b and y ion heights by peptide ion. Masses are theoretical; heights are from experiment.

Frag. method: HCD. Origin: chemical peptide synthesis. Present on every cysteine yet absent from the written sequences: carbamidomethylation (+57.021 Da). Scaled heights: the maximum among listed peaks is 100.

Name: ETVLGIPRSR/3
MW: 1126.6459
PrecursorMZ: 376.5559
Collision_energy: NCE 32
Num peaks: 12
175.119 9 y1+
231.098 2 b2+
258.156 24 y4++
262.151 3 y2+
314.698 6 y5++
343.209 88 y6++
399.751 100 y7++
449.285 34 y8++
499.809 7 y9++
515.305 20 y4+
685.410 7 y6+
798.494 3 y7+

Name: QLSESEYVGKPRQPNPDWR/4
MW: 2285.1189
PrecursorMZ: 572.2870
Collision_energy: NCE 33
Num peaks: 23
175.119 11 y1+
242.150 8 b2+
287.143 6 y4++
361.198 100 y2+
431.899 3 y10+++
483.928 3 y12+++
538.283 13 y13+++
573.278 12 y4+
581.297 3 y14+++
583.297 63 y9++
604.308 4 b16+++
610.308 32 y15+++
653.322 11 y16+++
675.855 99 y11++
682.333 26 y17+++
687.321 3 y5+
720.027 2 y18+++
725.389 48 y12++
784.374 8 y6+
806.921 28 y13++
871.442 18 y14++
905.958 3 b16++
914.958 28 y15++

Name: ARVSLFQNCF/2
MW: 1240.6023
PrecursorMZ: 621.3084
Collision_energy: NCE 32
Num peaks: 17
166.086 17 y1+
228.146 10 b2+
326.117 42 y2+
327.214 6 b3+
337.703 8 b6++
401.732 6 b7++
414.246 18 b4+
440.160 11 y3+
458.754 9 b8++
527.330 71 b5+
538.769 24 b9++
568.218 3 y4+
674.398 100 b6+
715.287 2 y5+
802.457 93 b7+
916.500 74 b8+
1076.531 10 b9+

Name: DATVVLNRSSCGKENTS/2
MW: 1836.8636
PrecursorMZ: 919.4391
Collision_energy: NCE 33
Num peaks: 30
106.050 2 y1+
187.071 30 b2+
207.098 6 y2+
288.119 100 b3+
387.187 73 b4+
450.183 4 y4+
486.256 37 b5+
563.251 4 y10++
578.278 7 y5+
635.299 10 y6+
676.815 5 y12++
726.349 12 y13++
759.372 47 b14++
775.883 10 y14++
795.330 6 y7+
816.394 30 b15++
826.407 8 y15++
861.926 11 y16++
866.918 8 b16++
869.484 16 b8+
956.516 11 b9+
969.394 5 y9+
1043.548 14 b10+
1125.495 6 y10+
1203.579 16 b11+
1239.538 21 y11+
1260.600 9 b12+
1352.622 24 y12+
1388.695 10 b13+
1451.691 9 y13+